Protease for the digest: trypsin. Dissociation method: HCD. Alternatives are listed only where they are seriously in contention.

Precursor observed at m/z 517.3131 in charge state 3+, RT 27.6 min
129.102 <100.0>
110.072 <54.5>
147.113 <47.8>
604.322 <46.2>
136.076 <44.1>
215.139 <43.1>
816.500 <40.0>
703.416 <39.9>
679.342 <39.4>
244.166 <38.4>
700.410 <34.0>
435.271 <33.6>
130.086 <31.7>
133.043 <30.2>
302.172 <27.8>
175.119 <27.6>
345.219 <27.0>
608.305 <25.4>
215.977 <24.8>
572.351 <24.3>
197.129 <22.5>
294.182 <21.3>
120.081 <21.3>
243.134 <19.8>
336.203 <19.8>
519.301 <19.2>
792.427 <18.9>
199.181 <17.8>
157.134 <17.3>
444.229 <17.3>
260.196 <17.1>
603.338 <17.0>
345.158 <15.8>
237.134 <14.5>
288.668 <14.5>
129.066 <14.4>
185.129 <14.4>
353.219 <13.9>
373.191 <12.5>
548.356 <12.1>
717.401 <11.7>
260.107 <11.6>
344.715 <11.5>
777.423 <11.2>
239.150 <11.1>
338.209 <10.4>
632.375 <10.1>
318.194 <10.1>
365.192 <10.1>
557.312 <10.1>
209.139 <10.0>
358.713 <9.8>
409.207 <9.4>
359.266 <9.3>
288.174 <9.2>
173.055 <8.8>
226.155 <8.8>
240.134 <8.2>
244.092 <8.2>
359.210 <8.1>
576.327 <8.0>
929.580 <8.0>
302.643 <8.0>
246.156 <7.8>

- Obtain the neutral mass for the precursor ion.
  1548.917 Da, i.e. (m/z − 1.00728) × 3.

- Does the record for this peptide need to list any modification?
  Yes. Present: carbamidomethylation on C10.

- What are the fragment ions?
  110.072,immonium H
120.081,b2-H2O++
129.102,y1-H2O+
130.086,y1-NH3+
133.043,immonium C(cam)
147.113,y1+
239.150,b2-H2O+
240.134,b2-NH3+
260.196,y2+
302.172,b5-H2O++
345.158,int(AIC[Carbamidomethyl])
358.713,b6-H2O++
359.210,b6-NH3++
359.266,y3+
365.192,int(VQH)
373.191,int(IC[Carbamidomethyl]V)
435.271,int(HIIA)
444.229,int(AIC[Carbamidomethyl]V)
519.301,y4+
603.338,b5-H2O+
604.322,b5-NH3+
632.375,y5+
703.416,y6+
717.401,b6-NH3+
816.500,y7+
929.580,y8+

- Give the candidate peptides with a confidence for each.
  QKVQHIIAIC[Carbamidomethyl]VLK
ID confidence: near certain, 99%

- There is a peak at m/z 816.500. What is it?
  mz=816.500; ion=y7+; description=the last 7 residues (IAICVLK), charge 1+

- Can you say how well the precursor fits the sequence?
  Using the theoretical m/z of 517.3131, one obtains an error of 0.0 ppm.

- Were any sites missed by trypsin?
  1 (after K2).

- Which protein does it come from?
  Hypoxanthine phosphoribosyltransferase (EmuJ_000758800, A0A068YCV1), residues 106 to 118.